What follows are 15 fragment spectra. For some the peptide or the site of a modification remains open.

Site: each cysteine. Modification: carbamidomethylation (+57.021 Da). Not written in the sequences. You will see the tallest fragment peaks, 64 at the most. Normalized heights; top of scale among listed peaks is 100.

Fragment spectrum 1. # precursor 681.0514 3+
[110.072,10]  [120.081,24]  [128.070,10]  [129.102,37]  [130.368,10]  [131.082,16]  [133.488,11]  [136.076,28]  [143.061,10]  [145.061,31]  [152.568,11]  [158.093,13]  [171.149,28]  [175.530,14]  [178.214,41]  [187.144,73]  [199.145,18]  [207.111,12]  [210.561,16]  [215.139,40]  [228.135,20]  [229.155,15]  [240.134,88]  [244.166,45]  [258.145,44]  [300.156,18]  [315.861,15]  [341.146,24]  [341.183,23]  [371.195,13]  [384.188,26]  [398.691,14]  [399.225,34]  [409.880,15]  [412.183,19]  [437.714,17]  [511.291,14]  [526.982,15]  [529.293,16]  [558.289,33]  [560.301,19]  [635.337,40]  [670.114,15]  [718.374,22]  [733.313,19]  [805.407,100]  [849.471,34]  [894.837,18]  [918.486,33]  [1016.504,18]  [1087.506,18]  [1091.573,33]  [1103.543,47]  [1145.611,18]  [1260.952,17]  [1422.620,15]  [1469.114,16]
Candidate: unassigned

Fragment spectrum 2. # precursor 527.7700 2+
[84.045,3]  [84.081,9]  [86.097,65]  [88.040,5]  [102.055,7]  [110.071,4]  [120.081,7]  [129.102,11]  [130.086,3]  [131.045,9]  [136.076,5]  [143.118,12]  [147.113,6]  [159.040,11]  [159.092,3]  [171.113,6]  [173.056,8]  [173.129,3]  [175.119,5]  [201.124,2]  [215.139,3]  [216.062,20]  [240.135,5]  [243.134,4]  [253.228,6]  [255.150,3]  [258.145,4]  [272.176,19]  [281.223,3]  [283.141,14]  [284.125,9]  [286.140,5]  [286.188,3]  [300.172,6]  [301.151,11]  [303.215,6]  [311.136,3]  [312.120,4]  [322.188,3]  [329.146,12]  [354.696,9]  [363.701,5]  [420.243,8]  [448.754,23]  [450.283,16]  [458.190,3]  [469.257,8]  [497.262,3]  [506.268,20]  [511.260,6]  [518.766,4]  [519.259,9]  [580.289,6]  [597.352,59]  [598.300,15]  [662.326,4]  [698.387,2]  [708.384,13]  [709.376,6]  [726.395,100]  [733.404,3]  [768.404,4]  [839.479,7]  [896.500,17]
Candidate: [Acetyl]-DGLEFFRK selected as M+1
Conf.: probable, 90%
Chemical formula: C49H72N12O14
Cleavages seen: 7 of 7
Order taken from the database: none
Marked peaks: {"84.045": "immonium E-H2O", "84.081": "immonium K-NH3", "86.097": "immonium L/I", "88.040": "immonium D", "102.055": "immonium E", "120.081": "immonium F", "129.102": "y1-H2O", "130.086": "y1-NH3", "143.118": "internal GL-CO", "147.113": "y1", "171.113": "internal GL", "215.139": "internal LE-CO", "243.134": "internal LE", "286.188": "y2-NH3", "303.215": "y2", "354.696": "y5-H2O²⁺", "363.701": "y5²⁺", "420.243": "y6²⁺", "448.754": "y7²⁺", "450.283": "y3", "580.289": "internal EFFR", "597.352": "y4", "708.384": "y5-H2O", "709.376": "y5-H2O M+1", "726.395": "y5", "839.479": "y6", "896.500": "y7"}

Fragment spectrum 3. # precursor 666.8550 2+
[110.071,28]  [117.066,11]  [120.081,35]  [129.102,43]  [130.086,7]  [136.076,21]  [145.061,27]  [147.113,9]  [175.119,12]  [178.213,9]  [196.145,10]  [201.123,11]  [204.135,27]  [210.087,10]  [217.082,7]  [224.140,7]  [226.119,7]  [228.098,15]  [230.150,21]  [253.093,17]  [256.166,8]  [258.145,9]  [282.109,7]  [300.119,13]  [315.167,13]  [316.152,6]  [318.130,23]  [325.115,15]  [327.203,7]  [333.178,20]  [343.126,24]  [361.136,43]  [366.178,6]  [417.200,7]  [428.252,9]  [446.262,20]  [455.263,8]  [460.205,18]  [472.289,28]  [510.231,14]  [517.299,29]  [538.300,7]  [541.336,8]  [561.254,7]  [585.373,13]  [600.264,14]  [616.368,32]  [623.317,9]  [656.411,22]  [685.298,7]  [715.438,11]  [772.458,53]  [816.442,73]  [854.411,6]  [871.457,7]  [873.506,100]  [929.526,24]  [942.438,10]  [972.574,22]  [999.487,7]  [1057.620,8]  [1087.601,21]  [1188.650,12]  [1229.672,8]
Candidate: [Acetyl]-TTDVTGVVALEGK selected as M+1
Conf.: probable, 90%
Chemical formula: C57H98N14O22
Cleavages seen: 12 of 12
Order taken from the database: none
Marked peaks: {"129.102": "y1-H2O", "130.086": "y1-NH3", "147.113": "y1", "204.135": "y2", "256.166": "internal GVV", "258.145": "internal VTG", "315.167": "y3-H2O", "316.152": "y3-NH3", "327.203": "internal GVVA", "333.178": "y3", "417.200": "internal TDVT", "428.252": "y4-H2O", "446.262": "y4", "517.299": "y5", "616.368": "y6", "715.438": "y7", "772.458": "y8", "873.506": "y9", "972.574": "y10", "1087.601": "y11", "1188.650": "y12"}

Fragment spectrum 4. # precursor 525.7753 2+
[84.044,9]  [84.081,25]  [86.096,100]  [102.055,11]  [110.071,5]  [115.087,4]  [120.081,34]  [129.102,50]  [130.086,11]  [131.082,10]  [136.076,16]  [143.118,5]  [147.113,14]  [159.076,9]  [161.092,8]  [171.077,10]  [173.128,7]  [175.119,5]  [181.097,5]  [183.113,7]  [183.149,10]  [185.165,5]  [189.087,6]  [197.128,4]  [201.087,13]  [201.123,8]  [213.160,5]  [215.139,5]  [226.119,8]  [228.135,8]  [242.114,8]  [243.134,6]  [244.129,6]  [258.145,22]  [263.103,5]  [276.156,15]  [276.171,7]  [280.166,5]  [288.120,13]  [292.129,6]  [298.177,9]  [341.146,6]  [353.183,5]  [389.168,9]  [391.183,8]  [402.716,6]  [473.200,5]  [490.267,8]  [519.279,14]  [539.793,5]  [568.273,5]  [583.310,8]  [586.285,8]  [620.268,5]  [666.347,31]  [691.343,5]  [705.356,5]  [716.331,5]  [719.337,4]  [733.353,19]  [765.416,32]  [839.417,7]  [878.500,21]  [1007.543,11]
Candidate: [Acetyl]-EIVFKDEK selected as M+1
Conf.: probable, 90%
Chemical formula: C48H76N10O16
Cleavages seen: 7 of 7
Order taken from the database: none
Marked peaks: {"84.044": "immonium E-H2O", "84.081": "immonium K-NH3", "86.096": "immonium L/I", "102.055": "immonium E", "120.081": "immonium F", "129.102": "y1-H2O", "130.086": "y1-NH3", "147.113": "y1", "185.165": "internal IV-CO", "213.160": "internal IV", "244.129": "internal KD", "258.145": "y2-H2O", "276.156": "y2", "276.171": "internal FK", "391.183": "y3", "490.267": "internal VFKD", "519.279": "y4", "666.347": "y5", "765.416": "y6", "878.500": "y7"}

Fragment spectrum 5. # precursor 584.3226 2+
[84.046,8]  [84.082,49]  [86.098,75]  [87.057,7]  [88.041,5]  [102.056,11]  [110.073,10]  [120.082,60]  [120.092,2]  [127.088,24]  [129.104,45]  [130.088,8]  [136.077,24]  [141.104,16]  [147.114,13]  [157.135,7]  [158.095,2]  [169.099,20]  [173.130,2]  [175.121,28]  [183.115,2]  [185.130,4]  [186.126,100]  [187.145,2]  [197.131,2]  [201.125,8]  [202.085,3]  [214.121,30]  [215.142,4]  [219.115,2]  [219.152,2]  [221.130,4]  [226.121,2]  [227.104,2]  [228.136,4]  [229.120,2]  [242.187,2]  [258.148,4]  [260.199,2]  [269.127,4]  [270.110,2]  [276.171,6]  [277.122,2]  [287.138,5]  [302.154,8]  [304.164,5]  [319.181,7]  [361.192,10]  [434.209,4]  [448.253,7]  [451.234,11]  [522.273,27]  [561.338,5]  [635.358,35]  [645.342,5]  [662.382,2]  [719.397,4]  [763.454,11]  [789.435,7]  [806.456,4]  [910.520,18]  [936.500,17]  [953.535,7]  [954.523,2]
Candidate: [Acetyl]-N[Deamidated]VFKIAFER selected as M+1
Conf.: likely, 75%
Close rivals: [Acetyl]-NVFKIAFER selected as M+2, unlikely, 10%
Either deamidation, or the instrument picked a heavier isotope.
Marked peaks, taking the likeliest candidate: {"84.046": "immonium E-H2O", "84.082": "immonium K-NH3", "86.098": "immonium L/I", "102.056": "immonium E", "120.082": "immonium F", "158.095": "y1-NH3", "175.121": "y1", "229.120": "a2", "287.138": "y2-NH3", "304.164": "y2", "434.209": "y3-NH3", "451.234": "y3", "522.273": "y4", "635.358": "y5", "763.454": "y6", "910.520": "y7"}

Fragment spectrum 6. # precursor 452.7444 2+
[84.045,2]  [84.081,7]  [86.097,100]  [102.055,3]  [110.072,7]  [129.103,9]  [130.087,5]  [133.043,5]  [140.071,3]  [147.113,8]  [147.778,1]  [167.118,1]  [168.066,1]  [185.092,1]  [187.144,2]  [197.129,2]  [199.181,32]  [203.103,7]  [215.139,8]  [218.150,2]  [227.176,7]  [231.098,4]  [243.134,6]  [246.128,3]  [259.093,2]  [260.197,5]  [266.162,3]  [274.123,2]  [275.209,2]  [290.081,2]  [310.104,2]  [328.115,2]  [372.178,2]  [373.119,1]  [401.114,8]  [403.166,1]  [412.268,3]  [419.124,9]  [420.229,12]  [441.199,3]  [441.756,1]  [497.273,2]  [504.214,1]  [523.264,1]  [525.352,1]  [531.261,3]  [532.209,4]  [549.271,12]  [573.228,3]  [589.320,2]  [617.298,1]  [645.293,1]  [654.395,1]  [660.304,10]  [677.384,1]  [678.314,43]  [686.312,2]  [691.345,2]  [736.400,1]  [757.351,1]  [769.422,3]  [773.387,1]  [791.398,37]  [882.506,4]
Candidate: ILEECLK
Conf.: confident, 99%
Chemical formula: C39H69N9O13S
Error: +0.8 ppm
Cleavages seen: 6 of 6
Order taken from the database: none
Marked peaks: {"84.045": "immonium E-H2O", "84.081": "immonium K-NH3", "86.097": "immonium L/I", "102.055": "immonium E", "129.103": "y1-H2O", "130.087": "y1-NH3", "133.043": "immonium C(cam)", "147.113": "y1", "199.181": "a2", "215.139": "internal LE-CO", "227.176": "b2", "231.098": "internal EE-CO", "243.134": "internal LE", "246.128": "internal CL-CO", "259.093": "internal EE", "260.197": "y2", "274.123": "internal CL", "290.081": "internal EC", "372.178": "internal LEE", "401.114": "internal EEC-H2O", "403.166": "internal ECL", "419.124": "internal EEC", "420.229": "y3", "531.261": "y4-H2O", "532.209": "internal LEEC", "549.271": "y4", "617.298": "a5", "645.293": "b5", "660.304": "y5-H2O", "678.314": "y5", "773.387": "y6-H2O", "791.398": "y6"}

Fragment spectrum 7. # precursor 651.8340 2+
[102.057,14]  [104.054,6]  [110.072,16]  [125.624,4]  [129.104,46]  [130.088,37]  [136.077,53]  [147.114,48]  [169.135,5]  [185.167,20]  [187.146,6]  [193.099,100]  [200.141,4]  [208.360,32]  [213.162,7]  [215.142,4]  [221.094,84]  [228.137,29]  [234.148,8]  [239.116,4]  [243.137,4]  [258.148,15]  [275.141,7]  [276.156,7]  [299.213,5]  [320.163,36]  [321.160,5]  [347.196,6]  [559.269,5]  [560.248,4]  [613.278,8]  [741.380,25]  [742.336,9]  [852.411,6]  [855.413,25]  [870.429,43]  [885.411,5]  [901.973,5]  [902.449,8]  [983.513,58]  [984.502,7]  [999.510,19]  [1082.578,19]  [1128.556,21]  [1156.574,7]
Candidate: not identified

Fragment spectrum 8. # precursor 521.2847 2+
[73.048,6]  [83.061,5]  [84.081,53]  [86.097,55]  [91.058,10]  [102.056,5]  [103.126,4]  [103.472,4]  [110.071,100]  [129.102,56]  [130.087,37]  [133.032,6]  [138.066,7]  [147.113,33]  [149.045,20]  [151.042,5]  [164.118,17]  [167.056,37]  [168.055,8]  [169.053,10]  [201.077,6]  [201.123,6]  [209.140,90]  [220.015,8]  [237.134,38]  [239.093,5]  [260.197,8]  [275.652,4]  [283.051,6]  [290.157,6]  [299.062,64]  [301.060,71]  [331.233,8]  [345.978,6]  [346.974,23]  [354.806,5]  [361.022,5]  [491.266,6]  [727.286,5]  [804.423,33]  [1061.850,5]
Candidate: HVALECALK selected as M+1
Conf.: confident, 99%
Chemical formula: C45H77N13O13S
Cleavages seen: 5 of 8
Order taken from the database: H1-V2, A3-E5
Marked peaks: {"84.081": "immonium K-NH3", "86.097": "immonium L/I", "102.056": "immonium E", "110.071": "immonium H", "129.102": "y1-H2O", "130.087": "y1-NH3", "147.113": "y1", "209.140": "a2", "237.134": "b2", "260.197": "y2", "275.652": "b5²⁺", "290.157": "b3-H2O", "331.233": "y3", "491.266": "y4", "804.423": "y7"}

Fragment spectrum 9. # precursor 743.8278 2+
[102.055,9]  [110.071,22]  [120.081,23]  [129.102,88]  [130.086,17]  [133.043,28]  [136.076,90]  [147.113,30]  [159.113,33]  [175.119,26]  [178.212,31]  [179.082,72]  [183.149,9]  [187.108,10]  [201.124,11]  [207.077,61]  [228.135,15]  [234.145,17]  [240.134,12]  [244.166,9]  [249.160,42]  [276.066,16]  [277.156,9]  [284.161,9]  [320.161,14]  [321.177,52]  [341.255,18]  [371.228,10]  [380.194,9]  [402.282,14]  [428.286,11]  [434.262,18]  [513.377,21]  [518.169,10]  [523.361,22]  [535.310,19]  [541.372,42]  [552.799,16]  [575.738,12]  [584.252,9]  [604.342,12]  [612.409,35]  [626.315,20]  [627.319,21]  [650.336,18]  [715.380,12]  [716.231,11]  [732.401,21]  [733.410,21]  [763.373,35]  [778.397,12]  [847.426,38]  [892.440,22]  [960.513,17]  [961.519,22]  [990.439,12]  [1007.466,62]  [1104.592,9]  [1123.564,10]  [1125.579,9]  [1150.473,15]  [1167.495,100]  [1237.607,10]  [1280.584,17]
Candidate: [Acetyl]-YICDNQDTISSK selected as M+1
Conf.: probable, 90%
Chemical formula: C61H96N16O25S
Cleavages seen: 11 of 11
Order taken from the database: none
Marked peaks: {"129.102": "y1-H2O", "130.086": "y1-NH3", "133.043": "immonium C(cam)", "136.076": "immonium Y", "147.113": "y1", "234.145": "y2", "321.177": "y3", "434.262": "y4", "518.169": "internal CDNQ", "535.310": "y5", "575.738": "y10-NH3²⁺", "584.252": "y10²⁺", "650.336": "y6", "778.397": "y7", "892.440": "y8", "990.439": "y9-NH3", "1007.466": "y9", "1150.473": "y10-NH3", "1167.495": "y10", "1280.584": "y11"}

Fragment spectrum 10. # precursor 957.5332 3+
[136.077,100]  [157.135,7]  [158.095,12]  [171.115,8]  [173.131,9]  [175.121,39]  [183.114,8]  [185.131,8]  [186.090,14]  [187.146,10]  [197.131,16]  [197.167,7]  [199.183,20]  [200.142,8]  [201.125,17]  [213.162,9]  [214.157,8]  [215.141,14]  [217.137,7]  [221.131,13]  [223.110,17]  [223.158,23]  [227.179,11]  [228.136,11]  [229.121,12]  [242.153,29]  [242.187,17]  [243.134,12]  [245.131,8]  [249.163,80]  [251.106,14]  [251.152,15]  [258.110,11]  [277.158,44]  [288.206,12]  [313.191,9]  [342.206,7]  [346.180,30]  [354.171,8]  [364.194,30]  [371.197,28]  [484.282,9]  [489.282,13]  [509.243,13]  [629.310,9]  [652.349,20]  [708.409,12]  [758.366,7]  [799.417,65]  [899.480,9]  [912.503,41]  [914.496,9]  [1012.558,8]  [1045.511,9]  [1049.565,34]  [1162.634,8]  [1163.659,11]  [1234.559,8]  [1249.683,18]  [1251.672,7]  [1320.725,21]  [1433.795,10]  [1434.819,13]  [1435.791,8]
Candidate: unidentified

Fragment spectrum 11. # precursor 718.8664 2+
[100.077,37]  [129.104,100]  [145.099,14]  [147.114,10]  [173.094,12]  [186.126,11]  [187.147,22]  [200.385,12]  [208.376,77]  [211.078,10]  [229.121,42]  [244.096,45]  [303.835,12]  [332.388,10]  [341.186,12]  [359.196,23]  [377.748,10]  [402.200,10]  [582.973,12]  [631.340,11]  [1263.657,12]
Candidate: unknown

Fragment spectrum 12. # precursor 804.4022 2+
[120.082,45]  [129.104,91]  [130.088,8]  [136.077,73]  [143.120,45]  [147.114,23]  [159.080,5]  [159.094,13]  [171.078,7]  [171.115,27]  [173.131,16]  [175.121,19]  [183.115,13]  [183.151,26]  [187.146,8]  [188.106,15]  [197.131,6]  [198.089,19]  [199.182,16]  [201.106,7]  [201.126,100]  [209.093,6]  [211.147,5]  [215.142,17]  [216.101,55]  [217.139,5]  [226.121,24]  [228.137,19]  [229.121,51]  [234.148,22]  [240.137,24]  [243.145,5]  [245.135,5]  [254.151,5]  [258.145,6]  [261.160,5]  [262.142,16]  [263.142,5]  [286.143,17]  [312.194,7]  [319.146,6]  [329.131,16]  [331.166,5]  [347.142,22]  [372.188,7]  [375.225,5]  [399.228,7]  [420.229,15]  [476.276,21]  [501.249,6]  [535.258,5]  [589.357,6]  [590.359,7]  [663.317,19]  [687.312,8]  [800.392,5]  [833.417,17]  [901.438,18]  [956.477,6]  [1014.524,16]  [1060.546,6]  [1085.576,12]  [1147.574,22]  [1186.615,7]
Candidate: no reliable match

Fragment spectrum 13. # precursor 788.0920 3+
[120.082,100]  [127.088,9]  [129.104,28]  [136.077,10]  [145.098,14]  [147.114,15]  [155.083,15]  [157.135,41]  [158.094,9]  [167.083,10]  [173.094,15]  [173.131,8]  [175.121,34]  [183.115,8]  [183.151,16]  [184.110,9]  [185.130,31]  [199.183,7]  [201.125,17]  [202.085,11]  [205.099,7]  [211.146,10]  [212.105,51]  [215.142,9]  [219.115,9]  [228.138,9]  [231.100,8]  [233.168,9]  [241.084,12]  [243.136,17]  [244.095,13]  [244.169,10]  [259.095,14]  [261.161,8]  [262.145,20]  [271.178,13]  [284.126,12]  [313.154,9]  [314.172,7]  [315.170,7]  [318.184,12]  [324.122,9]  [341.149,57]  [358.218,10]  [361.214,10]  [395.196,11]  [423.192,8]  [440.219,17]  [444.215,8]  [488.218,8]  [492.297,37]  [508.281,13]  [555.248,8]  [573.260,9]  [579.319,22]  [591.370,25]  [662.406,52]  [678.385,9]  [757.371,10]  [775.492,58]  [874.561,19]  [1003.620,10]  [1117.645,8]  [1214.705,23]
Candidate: no reliable match

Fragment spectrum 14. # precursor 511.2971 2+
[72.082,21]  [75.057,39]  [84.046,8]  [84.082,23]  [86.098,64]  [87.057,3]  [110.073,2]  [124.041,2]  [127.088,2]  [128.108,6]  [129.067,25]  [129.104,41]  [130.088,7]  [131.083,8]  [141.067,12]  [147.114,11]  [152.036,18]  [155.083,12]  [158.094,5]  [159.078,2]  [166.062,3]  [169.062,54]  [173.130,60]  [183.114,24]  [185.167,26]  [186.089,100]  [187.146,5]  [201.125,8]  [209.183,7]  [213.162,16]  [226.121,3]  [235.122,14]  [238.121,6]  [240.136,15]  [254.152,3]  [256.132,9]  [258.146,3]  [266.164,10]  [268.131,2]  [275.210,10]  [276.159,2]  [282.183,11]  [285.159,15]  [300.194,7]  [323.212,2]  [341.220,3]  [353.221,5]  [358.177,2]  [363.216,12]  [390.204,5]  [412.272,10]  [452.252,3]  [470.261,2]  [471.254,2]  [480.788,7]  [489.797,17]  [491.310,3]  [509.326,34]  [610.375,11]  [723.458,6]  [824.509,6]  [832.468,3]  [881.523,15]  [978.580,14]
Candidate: [Acetyl]-PGTITPHKK selected as M+1
Conf.: confident, 99%
Chemical formula: C46H77N13O13
Cleavages seen: 8 of 8
Order taken from the database: none
Marked peaks: {"84.082": "immonium K-NH3", "86.098": "immonium L/I", "110.073": "immonium H", "129.104": "y1-H2O", "130.088": "y1-NH3", "147.114": "y1", "275.210": "y2", "363.216": "internal PHK", "412.272": "y3", "491.310": "y4-H2O", "509.326": "y4", "610.375": "y5", "723.458": "y6", "824.509": "y7", "881.523": "y8"}

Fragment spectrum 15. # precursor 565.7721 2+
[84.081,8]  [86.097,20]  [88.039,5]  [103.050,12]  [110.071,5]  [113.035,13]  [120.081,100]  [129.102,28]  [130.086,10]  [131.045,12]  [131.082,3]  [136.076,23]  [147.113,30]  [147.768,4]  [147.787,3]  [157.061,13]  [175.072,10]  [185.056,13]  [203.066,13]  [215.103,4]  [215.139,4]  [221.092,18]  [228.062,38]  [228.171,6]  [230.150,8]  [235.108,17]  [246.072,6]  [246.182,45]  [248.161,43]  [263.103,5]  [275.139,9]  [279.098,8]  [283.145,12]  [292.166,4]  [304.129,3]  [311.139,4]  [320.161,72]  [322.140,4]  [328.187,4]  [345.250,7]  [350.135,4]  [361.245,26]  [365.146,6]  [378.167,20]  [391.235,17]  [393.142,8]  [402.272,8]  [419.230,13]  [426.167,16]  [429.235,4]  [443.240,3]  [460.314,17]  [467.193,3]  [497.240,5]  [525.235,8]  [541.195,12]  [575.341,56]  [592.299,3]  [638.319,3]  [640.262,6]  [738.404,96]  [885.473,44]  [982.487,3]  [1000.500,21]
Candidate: [Acetyl]-SDFYDVITK selected as M+1
Conf.: probable, 90%
Chemical formula: C52H76N10O18
Cleavages seen: 8 of 8
Order taken from the database: none
Marked peaks: {"84.081": "immonium K-NH3", "86.097": "immonium L/I", "88.039": "immonium D", "120.081": "immonium F", "129.102": "y1-H2O", "130.086": "y1-NH3", "136.076": "immonium Y", "147.113": "y1", "215.103": "internal DV", "215.139": "internal IT", "230.150": "y2-H2O", "235.108": "internal DF-CO", "248.161": "y2", "263.103": "internal DF", "279.098": "internal YD", "283.145": "internal FY-CO", "311.139": "internal FY", "328.187": "internal DVI", "361.245": "y3", "378.167": "internal YDV", "426.167": "internal DFY", "429.235": "internal DVIT", "443.240": "y7²⁺", "460.314": "y4", "525.235": "internal FYDV", "541.195": "internal DFYD", "575.341": "y5", "738.404": "y6", "885.473": "y7", "982.487": "y8-H2O", "1000.500": "y8"}

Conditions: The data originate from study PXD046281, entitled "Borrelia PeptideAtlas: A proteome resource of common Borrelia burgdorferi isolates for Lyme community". The sample material stems from Borreliella burgdorferi.